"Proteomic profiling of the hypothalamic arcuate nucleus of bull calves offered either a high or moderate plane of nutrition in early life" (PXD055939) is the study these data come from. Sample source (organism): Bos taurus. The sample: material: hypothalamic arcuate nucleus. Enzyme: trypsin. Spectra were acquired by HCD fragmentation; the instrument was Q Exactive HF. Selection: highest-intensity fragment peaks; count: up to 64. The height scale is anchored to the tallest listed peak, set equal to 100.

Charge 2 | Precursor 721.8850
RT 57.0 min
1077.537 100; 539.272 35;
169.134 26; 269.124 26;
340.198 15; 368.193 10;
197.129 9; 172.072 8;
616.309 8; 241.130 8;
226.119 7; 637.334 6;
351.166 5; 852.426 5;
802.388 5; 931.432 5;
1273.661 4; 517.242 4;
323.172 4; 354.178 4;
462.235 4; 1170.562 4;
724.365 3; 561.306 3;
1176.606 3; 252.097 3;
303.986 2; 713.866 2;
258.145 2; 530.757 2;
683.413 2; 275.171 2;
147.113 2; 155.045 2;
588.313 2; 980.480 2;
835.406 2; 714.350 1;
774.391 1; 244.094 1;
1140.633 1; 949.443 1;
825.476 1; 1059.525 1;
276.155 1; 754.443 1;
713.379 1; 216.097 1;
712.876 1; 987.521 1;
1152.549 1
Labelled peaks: 147.113 (y1) | 216.097 (b2) | 683.413 (y7) | 712.876 (precursor-H2O++) | 713.379 (precursor-NH3++) | 754.443 (y8) | 825.476 (y9) | 1140.633 (y12)
Best match: QSSPAFAAPAPASLK
Confidence: 0.90
Modified residues: none
Matched intensity: 3%
Protein: Nuclear pore complex protein Nup153 (ranbp2, Q9TSZ8)
Neutral mass: 1441.755 Da
Probable second peptide in the scan: GNPVPQQYVWEK/2 at m/z 722.87, with 172.072 (b2) | 269.124 (b3) | 276.155 (y2) | 368.193 (b4) | 462.235 (y3) | 724.365 (y5) | 852.426 (y6) | 980.480 (y7) | 1077.537 (y8) | 1176.606 (y9) | 1273.661 (y10)